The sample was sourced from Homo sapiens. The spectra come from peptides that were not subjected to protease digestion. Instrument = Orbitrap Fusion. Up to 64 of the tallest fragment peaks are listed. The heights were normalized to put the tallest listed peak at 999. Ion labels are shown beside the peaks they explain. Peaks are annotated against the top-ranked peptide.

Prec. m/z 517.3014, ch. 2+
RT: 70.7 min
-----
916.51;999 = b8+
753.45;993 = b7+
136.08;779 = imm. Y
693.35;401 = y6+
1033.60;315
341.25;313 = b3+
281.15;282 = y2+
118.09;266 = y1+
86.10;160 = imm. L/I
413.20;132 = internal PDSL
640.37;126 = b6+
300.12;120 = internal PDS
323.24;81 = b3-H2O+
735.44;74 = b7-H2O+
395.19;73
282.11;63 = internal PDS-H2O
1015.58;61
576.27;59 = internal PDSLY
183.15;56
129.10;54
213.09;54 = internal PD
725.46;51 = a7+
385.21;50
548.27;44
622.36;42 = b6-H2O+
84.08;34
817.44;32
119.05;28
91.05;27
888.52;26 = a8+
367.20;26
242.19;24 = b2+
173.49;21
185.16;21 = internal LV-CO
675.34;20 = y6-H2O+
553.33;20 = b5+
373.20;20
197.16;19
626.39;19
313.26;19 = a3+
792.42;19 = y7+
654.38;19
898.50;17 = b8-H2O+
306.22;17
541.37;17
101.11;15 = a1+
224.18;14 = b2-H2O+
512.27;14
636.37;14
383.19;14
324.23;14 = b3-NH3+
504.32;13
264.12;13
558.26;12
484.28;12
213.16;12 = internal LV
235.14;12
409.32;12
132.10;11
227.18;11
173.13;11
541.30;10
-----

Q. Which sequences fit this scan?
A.
1. KLVPDSLYV [0.99]

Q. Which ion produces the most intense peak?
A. The ion b8+ gives the peak at m/z 916.51; it corresponds to the first 8 residues (KLVPDSLY), charge 1+.